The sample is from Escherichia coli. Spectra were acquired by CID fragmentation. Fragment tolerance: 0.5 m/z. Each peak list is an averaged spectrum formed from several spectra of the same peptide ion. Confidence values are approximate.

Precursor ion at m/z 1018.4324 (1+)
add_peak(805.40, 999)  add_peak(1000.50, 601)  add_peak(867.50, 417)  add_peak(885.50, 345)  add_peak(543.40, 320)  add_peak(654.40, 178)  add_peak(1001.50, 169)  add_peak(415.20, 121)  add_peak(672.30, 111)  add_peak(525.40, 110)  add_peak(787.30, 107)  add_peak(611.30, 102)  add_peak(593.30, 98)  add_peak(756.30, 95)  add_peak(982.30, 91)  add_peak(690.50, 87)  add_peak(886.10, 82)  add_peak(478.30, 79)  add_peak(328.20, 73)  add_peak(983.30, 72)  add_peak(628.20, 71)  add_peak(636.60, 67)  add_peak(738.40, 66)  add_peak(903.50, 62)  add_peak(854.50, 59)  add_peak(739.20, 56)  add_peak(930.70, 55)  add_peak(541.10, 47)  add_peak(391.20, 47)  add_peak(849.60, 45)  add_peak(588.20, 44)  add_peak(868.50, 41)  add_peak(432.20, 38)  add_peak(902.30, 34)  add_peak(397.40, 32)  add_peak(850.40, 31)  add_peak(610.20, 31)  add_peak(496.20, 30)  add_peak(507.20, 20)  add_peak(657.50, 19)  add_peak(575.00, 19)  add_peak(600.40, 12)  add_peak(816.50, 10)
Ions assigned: y4 at 478.30; y5 at 593.30; y7 at 805.40; b7 at 756.30; b8 at 885.50; y7-H2O at 787.30; b7-H2O at 738.40; b8-H2O at 867.50; prec-H2O at 1000.50; b8-H2O 13C at 868.50
Top hit: VNPDDSKED
Confidence: very strong, 99%
PTMs: none | Explained intensity: 55% | Source protein: 30S ribosome-binding factor (rbfA, P0A7G2) | Location: 125-133 | Stretches of unproven order: V1-N2, P3-D4, S6-K7